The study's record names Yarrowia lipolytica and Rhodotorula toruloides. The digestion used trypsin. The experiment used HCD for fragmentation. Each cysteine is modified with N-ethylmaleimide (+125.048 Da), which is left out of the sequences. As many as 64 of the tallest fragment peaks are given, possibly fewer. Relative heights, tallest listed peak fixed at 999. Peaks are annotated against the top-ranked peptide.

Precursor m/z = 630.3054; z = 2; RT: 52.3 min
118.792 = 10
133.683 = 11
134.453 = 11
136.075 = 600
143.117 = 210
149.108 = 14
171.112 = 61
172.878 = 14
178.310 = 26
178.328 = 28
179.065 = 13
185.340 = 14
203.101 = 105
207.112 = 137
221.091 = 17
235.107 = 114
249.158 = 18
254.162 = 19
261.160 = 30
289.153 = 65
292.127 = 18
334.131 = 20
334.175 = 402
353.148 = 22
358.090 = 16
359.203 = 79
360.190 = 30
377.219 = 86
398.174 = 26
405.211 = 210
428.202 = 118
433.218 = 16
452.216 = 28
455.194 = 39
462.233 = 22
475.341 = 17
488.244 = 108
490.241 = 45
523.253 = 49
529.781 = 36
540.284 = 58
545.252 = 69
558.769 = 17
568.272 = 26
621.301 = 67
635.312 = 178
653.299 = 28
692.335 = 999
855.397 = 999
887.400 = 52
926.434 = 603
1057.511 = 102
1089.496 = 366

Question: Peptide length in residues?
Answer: 11 residues long.

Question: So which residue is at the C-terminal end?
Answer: S, serine.

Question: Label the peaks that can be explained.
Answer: 136.075 [Imm-Y], 143.117 [a2], 171.112 [b2], 203.101 [y2], 207.112 [internal-YA-28], 221.091 [internal-YG], 235.107 [internal-YA], 254.162 [internal-RP], 292.127 [internal-AYG], 334.175 [b3], 359.203 [y3], 377.219 [a4], 405.211 [b4], 428.202 [y7^2], 433.218 [internal-FER], 455.194 [internal-YAYG], 488.244 [y4], 490.241 [internal-GFER], 540.284 [a5], 545.252 [y9^2], 568.272 [b5], 621.301 [p-18^2], 635.312 [y5], 692.335 [y6], 855.397 [y7], 926.434 [y8], 1057.511 [b9], 1089.496 [y9]

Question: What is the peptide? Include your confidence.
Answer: GIYAYGFERPS [0.99]

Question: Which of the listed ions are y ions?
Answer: y2, y3, y4, y5, y6, y7, y8 and y9.

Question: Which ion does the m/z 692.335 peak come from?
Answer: What appears at m/z 692.335 is y6, namely the last 6 residues (GFERPS), charge 1+.